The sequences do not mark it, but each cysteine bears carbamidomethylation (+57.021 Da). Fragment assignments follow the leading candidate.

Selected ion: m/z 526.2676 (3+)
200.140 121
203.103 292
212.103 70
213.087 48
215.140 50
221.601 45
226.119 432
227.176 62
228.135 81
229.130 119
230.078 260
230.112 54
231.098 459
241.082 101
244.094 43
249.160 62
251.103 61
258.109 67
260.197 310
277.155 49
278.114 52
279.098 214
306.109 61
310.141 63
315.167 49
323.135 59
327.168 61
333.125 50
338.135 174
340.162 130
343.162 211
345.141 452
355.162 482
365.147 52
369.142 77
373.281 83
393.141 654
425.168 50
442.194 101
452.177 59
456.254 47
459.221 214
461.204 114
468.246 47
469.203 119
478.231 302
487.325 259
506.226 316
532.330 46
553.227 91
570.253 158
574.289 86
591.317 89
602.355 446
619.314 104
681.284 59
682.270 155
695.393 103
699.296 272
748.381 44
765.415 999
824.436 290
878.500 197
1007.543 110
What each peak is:
  765.415 y6+
  393.141 int YDN
  355.162 int PQE
  231.098 b2+
  345.141 b3+
  602.355 y5+
  226.119 int PQ
  506.226 int IYDN
  260.197 y2+
  203.103 a2+
  699.296 b6+
  230.078 int DN
  487.325 y4+
  279.098 int YD
  343.162 int DNI
  878.500 y7+
  570.253 b5+
  682.270 b6-NH3+
  340.162 int NPQ
  200.140 int NI-CO
  469.203 int ENPQ
  1007.543 y8+
  442.194 b4+
  553.227 b5-NH3+
  373.281 y3+
  228.135 int NI
  212.103 int NP
  258.109 int QE
  227.176 int IL
  249.160 int IY-CO
  251.103 int YD-CO
  681.284 b6-H2O+
  230.112 int QE-CO
  425.168 b4-NH3+
  277.155 int IY
  213.087 b2-H2O+
  468.246 int PQEI
  244.094 int EN
Best hit: TENPQEIYDNILK
Est. probability: 0.99
Other possibilities: -
Formula: C69H109N17O25 | Calculated mass: 1575.7781 Da | Intensity explained: 76% | Cleavages seen: 10 of 12 | Taxon: Galleria mellonella | Observed mass: 1575.781 Da | Order not fixed by the main ion series: T1-E2, L12-K13

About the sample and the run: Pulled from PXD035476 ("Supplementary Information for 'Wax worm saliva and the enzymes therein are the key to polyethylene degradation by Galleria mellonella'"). The sample was taken from Galleria mellonella. Sample conditions: material: saliva; time: larva; medium: beeswax. Proteins were proteolysed with trypsin. Spectrometer: Q Exactive HF.